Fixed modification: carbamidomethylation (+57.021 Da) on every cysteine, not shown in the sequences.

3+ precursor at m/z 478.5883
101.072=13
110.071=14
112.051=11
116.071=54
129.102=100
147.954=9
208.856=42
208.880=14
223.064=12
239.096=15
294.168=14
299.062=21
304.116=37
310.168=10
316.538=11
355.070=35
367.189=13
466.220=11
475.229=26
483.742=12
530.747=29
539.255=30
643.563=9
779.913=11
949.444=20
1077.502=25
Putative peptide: HRPVENSEQIKP, almost certain, 99%
Elemental formula: C61H100N20O20
Theoretical neutral mass: 1432.7423 Da
Error: +0.6 ppm
Share of listed intensity explained: 43%
Bond coverage: 6 of 11
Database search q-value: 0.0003
Measured neutral mass: 1432.743 Da
Order not shown by the fragments: H1-R2, P3-E5, S7-E8, I10-K11
Peak identities: 116.071 (y1), 539.255 (b9++), 530.747 (b9-NH3++), 475.229 (b8++), 1077.502 (b9), 949.444 (b8), 294.168 (b2), 110.071 (imm H), 367.189 (b6++), 101.072 (imm Q), 466.220 (b8-H2O++), 310.168 (b5++)

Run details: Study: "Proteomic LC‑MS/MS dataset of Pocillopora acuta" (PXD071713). The sample under study is from Pocillopora acuta. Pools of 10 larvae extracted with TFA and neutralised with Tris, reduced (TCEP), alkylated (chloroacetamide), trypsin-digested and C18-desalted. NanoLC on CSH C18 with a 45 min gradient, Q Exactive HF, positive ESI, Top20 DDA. Conditions of this sample: material: whole larvae (pool of 10); time: planula larva. Protease used: trypsin. Run on Q Exactive HF, fragmented with HCD.